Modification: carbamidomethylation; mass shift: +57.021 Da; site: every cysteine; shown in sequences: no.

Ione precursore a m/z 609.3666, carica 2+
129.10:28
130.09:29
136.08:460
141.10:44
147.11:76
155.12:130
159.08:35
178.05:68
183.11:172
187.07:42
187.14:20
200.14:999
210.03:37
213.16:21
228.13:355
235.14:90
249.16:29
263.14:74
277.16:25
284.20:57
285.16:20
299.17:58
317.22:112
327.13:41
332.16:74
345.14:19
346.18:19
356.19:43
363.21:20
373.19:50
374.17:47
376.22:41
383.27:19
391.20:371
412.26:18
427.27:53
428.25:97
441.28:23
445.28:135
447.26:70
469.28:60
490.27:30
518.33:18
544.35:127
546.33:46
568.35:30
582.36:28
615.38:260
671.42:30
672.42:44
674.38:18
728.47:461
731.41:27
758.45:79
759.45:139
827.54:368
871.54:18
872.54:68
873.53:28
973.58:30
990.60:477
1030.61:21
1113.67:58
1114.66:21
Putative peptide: NLYVIAVQGIK
Probability correct: 99%
PTMs: none
Precursor error: +0.6 ppm
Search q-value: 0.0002
Labelled peaks: y1 = 147.11, y3 = 317.22, y4 = 445.28, y5 = 544.35, y6 = 615.38, y7 = 728.47, y8 = 827.54, y9 = 990.60, b2 = 228.13, b3 = 391.20, b4 = 490.27, b6 = 674.38, y1-H2O = 129.10, y1-NH3 = 130.09, y4-H2O = 427.27, y4-NH3 = 428.25, y9-NH3 = 973.58, b3-H2O = 373.19, b3-NH3 = 374.17, a2 = 200.14, a3 = 363.21, internal-VI = 213.16, internal-YV-CO = 235.14, internal-LY-CO = 249.16, internal-YV = 263.14, internal-LY = 277.16, internal-VIA = 284.20, internal-VQG = 285.16, internal-AVQ = 299.17, internal-AVQG = 356.19, internal-LYV = 376.22, internal-VIAV = 383.27, internal-IAVQ = 412.26, internal-YVIA = 447.26, Imm-Y = 136.08
Likely interfering peptide: DAGTISGLNVLR [z=2] - b2 = 187.07, b4 = 345.14, y6 = 671.42, y7 = 758.45, y8 = 871.54

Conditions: Digestion enzyme: trypsin. These are HCD spectra acquired on Q Exactive.